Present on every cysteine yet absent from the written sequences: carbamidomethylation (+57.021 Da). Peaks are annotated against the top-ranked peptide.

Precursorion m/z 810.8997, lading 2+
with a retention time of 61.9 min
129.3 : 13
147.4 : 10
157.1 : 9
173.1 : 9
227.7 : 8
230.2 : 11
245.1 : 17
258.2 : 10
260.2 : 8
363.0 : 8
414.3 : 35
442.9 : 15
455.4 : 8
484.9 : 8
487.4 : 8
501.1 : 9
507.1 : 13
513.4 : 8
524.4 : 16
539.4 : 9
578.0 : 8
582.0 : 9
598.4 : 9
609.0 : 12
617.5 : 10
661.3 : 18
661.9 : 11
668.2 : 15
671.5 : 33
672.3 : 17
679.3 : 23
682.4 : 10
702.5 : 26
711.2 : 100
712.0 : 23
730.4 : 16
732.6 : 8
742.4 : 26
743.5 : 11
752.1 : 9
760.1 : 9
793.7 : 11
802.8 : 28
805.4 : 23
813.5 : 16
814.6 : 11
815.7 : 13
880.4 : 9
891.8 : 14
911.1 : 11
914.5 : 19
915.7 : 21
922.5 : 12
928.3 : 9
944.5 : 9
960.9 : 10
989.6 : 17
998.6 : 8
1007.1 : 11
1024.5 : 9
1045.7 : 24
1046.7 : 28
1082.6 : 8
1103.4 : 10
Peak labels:
m/z 414.3: y_4
m/z 513.4: y_5 +V
m/z 671.5: y_7 +GT
m/z 742.4: y_8 +A
m/z 813.5: y_9 +A
m/z 914.5: y_10 +T
m/z 1045.7: y_11 +M
m/z 711.2: y_14++ +PMM(+15.99)
m/z 157.1: y_1-H2O
m/z 363.0: y_8-H2O++
m/z 173.1: a_2
m/z 679.3: a_6
m/z 922.5: a_9
m/z 672.3: y_7 iso1
m/z 743.5: y_8 iso1
m/z 814.6: y_9 iso1
Peptide: SLPMM(+15.99)MTAAGTVPAAR - tentative, 60% / SLPM(+15.99)MMTAAGTVPAAR - doubtful, 35% / SLPMMM(+15.99)TAAGTVPAAR - doubtful, 5%
The peaks do not settle the modification site.
Measured neutral mass: 1619.785 Da

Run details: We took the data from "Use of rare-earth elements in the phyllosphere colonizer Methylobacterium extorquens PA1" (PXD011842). The sample was prepared from Methylorubrum extorquens PA1. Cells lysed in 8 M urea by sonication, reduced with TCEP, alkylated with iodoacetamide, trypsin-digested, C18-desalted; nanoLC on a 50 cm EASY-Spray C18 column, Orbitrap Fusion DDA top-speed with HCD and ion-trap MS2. Conditions of this sample: strain: PA1; material: bacterial cells; setting: in planta (Arabidopsis thaliana phyllosphere). Protein cleavage by trypsin. Instrument used: Orbitrap Fusion. Fragmentation used: HCD. Fragment tolerance: 0.5 m/z.